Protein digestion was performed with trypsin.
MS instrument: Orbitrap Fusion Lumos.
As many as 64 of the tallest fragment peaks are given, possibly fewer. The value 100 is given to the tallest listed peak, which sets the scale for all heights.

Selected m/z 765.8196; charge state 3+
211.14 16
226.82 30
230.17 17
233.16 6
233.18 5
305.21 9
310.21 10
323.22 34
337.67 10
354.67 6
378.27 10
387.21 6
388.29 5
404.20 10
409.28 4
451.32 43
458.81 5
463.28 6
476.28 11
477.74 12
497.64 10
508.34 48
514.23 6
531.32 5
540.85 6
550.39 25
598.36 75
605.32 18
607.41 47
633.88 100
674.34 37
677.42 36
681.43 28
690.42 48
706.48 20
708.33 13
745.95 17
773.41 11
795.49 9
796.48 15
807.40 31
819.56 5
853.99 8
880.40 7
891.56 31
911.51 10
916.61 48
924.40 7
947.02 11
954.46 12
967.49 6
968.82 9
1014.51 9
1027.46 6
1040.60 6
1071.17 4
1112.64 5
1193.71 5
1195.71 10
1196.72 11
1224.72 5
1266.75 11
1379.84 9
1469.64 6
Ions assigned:
y1	451.32
y2	508.34
y3	607.41
y4	706.48
y5	819.56
y6	916.61
y6^2	458.81
b4^2	540.85
b5	1195.71
b5^2	598.36
b6	1266.75
b6^2	633.88
b7	1379.84
b7^2	690.42
b9^2	795.49
int IP	211.14
int PLV	310.21
int PLVV	409.28
tag ion	305.21
b5 isotope	1196.72
Assignment: [TMTpro]-K[TMTpro]TLEDAIPLVVGK[TMTpro], probability 0.99
PTMs: a TMTpro tag on the N-terminus, a TMTpro tag on K1 and a TMTpro tag on K13
Calculated monoisotopic mass: 2294.4395 Da
Precursor error: -1.1 ppm
Matched intensity: 48%
Measured neutral mass: 2294.437 Da